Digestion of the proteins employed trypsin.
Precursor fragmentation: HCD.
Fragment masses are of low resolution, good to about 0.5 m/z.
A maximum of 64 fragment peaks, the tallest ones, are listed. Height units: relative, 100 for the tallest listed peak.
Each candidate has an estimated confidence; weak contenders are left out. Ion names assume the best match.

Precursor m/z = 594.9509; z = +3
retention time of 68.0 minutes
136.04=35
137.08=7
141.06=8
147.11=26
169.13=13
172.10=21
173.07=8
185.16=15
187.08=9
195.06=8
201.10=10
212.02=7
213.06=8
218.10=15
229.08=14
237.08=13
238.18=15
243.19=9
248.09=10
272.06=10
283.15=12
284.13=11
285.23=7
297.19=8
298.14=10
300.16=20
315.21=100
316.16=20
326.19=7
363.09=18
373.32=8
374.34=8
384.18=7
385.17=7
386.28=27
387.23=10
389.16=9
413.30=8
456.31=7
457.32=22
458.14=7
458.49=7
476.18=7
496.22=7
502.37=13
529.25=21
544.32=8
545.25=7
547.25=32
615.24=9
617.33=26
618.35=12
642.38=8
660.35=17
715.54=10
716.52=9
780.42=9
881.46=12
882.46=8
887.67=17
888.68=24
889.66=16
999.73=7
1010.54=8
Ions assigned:
| m/z | ion |
|---|---|
| 147.11 | y1 |
| 218.10 | y2 |
| 315.21 | y3 |
| 386.28 | y4 |
| 457.32 | y5 |
| 617.33 | y6 |
| 780.42 | y7 |
| 881.46 | y8 |
| 1010.54 | y9 |
| 248.09 | b2 |
| 363.09 | b3 |
| 476.18 | b4 |
| 547.25 | b5 |
| 660.35 | b6 |
| 502.37 | b9 2+ |
| 201.10 | y2-NH3 |
| 297.19 | y3-H2O |
| 529.25 | b5-H2O |
| 642.38 | b6-H2O |
| 136.04 | immonium Y |
| 387.23 | y4 iso1 |
| 618.35 | y6 iso1 |
| 882.46 | y8 iso1 |
Interpretation: SC[Carbamidomethyl]DLALLETYC[Carbamidomethyl]AAPAK
How sure: 99%
Elemental formula: C76H123N19O26S2
Explained intensity: 51%
Bond coverage: 14 of 15
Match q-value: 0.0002